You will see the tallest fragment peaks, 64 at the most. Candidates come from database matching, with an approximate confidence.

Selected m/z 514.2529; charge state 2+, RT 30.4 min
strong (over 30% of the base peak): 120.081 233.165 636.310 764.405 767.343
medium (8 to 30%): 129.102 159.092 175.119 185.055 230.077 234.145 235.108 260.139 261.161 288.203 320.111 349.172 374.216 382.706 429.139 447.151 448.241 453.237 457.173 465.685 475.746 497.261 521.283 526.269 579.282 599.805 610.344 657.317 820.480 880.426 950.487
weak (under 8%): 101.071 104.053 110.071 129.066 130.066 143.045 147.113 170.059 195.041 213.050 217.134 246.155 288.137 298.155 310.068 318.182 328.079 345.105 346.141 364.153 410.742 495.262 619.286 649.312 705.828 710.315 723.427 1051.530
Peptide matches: {"FLGMMVDSK": "high"}
PTMs: none
Chemical formula: C45H74N10O13S2
Calculated mass: 1026.4878 Da
Explained intensity: 40%
Backbone bonds with an ion: 8 of 8
Source protein: Cyclohex-1-ene-1-carbonyl-CoA dehydrogenase (Celly_2036, F0RDU7)
Location: 50-58
Observed mass: 1026.491 Da
Peptide ends: one end was not made by the enzyme
Ion assignments: 104.05 (immonium M); 120.08 (immonium F); 129.10 (y1-H2O); 147.11 (y1); 233.17 (a2); 234.15 (y2); 261.16 (b2); 318.18 (b3); 320.11 (internal GMM); 346.14 (internal MVD); 349.17 (y3); 448.24 (y4); 579.28 (y5); 767.34 (y7); 880.43 (y8)

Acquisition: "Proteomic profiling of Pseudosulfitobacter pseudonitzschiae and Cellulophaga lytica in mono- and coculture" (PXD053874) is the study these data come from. The study covers Cellulophaga lytica and Pseudosulfitobacter pseudonitzschiae. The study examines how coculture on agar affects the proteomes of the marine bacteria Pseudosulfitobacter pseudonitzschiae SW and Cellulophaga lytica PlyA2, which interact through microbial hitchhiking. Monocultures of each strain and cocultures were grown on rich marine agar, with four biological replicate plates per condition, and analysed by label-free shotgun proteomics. Conditions of this sample: material: cells from agar colonies; medium: RMAR agar (1.2% agar). Proteins were cut into peptides with trypsin. MS/MS on Orbitrap Exploris 480, fragmentation by HCD.